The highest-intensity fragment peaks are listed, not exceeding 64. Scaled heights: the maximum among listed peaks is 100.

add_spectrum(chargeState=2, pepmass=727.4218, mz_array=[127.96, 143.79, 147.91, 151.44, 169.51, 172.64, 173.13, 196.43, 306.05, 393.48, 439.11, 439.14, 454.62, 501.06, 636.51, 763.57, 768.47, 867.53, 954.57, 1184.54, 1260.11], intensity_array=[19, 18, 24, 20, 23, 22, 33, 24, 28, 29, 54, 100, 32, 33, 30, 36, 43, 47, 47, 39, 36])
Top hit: TVEAVSVVGLPLNR (60%)
Fragment ions: 173.13 = a2, 768.47 = y7, 867.53 = y8, 954.57 = y9

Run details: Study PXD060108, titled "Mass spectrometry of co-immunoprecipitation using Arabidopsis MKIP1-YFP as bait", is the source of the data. The biological source of the sample is Arabidopsis thaliana. Sample conditions: strain: Col-0; extract: anti-YFP co-immunoprecipitate. For digestion, trypsin was used. Acquisition instrument: Q Exactive. Multiply charged fragments may be listed at their singly charged m/z, since the data were charge-deconvoluted.